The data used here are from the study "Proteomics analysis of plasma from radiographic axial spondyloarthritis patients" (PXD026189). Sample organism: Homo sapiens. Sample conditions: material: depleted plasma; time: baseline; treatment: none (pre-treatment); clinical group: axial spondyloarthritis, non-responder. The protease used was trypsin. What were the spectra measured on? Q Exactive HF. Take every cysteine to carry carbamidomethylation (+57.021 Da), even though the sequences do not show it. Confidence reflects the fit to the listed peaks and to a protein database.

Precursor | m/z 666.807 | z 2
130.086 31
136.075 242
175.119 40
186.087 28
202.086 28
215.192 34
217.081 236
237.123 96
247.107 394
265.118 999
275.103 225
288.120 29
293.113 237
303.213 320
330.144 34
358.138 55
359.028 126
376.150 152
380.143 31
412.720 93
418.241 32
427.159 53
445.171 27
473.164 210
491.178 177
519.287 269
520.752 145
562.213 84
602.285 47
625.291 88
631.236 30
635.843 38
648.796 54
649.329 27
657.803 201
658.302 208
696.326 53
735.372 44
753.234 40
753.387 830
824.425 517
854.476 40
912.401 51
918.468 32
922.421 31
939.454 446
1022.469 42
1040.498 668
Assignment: EYTDASFTN(+0.98)RK
Match confidence: very high
Also possible: nothing close
Modifications: deamidation on N9; Elemental formula: C57H85N15O22; Monoisotopic mass: 1331.5994 Da; Intensity explained: 80%; Backbone bonds with an ion: 8 of 10; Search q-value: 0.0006; Species: Homo sapiens
Peaks accounted for:
* 303.213 = y2+
* 418.241 = y3+
* 519.287 = y4+
* 753.387 = y6+
* 824.425 = y7+
* 412.720 = y7++
* 939.454 = y8+
* 1040.498 = y9+
* 520.752 = y9++
* 602.285 = y10++
* 293.113 = b2+
* 130.086 = y1-NH3+
* 649.329 = y5-NH3+
* 735.372 = y6-H2O+
* 922.421 = y8-NH3+
* 275.103 = b2-H2O+
* 376.150 = b3-H2O+
* 491.178 = b4-H2O+
* 562.213 = b5-H2O+
* 265.118 = a2+
* 657.803 = parent-H2O++
* 217.081 = int TD
* 288.120 = int TDA
* 380.143 = int YTD
* 136.075 = imm(Y)
* 658.302 = parent-H2O++ isotope